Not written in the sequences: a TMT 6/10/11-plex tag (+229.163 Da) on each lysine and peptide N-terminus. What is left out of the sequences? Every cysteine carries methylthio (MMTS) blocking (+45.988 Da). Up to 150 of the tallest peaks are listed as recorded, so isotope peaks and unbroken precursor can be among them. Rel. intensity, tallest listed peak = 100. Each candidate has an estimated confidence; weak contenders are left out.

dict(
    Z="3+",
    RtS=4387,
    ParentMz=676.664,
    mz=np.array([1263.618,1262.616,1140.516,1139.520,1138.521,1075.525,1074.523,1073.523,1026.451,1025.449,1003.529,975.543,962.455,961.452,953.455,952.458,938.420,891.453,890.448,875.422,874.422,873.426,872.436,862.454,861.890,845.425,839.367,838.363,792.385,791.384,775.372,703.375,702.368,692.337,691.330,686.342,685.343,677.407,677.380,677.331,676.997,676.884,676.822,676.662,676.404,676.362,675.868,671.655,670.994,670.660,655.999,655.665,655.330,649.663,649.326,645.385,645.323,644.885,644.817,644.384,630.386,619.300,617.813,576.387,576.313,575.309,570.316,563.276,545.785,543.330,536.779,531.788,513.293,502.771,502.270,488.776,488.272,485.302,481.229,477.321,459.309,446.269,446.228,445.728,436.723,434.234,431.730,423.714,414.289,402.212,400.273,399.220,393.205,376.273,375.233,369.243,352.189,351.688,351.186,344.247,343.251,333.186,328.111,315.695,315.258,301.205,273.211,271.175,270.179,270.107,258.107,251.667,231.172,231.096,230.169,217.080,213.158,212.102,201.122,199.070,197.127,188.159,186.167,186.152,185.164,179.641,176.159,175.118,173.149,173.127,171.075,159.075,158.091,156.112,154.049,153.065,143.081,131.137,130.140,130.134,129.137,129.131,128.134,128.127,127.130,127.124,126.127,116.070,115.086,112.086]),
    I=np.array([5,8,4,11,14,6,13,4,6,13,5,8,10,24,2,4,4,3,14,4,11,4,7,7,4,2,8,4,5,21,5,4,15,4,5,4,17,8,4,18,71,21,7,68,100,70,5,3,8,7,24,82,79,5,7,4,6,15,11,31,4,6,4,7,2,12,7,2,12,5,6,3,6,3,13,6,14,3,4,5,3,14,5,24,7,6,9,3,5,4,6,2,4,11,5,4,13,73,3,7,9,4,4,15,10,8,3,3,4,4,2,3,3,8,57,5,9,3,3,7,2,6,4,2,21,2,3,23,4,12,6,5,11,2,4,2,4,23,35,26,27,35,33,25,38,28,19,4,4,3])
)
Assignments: y1 175.12 | y3 375.23 | y4 446.27 | y5 575.31 | y7 791.38 | y8 938.42 | y9 1025.45 | b5 702.37 | b5²⁺ 351.69 | b6²⁺ 402.21 | b7 890.45 | b7²⁺ 445.73 | b8 1003.53 | b8²⁺ 502.27 | b9²⁺ 545.79 | b10²⁺ 619.30 | y1-NH3 158.09 | y2-NH3 271.18 | y8-CH4SO 874.42 | y9-CH4SO 961.45 | y12-CH4SO 1262.62 | b3-NH3 513.29 | b4-NH3 570.32 | b5-NH3 685.34 | b6-H2O²⁺ 393.21 | b7-H2O 872.44 | b7-NH3 873.43 | b7-H2O²⁺ 436.72 | b9-H2O²⁺ 536.78 | b15-H2O²⁺ 861.89 | a7 862.45 | p-CH4SO³⁺ 655.33 | p-H2O³⁺ 670.66 | p³⁺ 676.66 | imm R-NH3 112.09 | cleaved tag 230.17 | tag reporter 126.13 | tag reporter 127.12 | tag reporter 127.13 | tag reporter 128.13 | tag reporter 128.13 | tag reporter 129.13 | tag reporter 129.14 | tag reporter 130.13 | tag reporter 130.14 | tag reporter 131.14 | cleaved tag 13C 231.17 | b5²⁺ 13C 352.19 | b7²⁺ 13C 446.23 | b8²⁺ 13C 502.77 | y5 13C 576.31 | p-CH4SO³⁺ 13C 655.67 | p-CH4SO³⁺ 13C2 656.00 | p-H2O³⁺ 13C 670.99 | p³⁺ 13C 677.00 | p³⁺ 13C2 677.33 | b5-NH3 13C 686.34 | b5 13C 703.38 | y7 13C 792.39 | y8-CH4SO 13C 875.42 | b7 13C 891.45 | y9-CH4SO 13C 962.46 | y9 13C 1026.45 | y12-CH4SO 13C 1263.62
Top hit: RGSGDTSISM(+15.99)DTEASIR
ID confidence: 0.99
Next best: nothing close
Modifications: oxidation on M10 | Chemical formula: C77[13C]4H139N24[15N]O33S | Share of listed intensity explained: 63% | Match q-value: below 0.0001 | Observed mass: 2026.970 Da

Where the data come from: The study's record names Mus musculus and Rattus norvegicus. The peptides result from digestion with trypsin. Acquired on Q Exactive HF.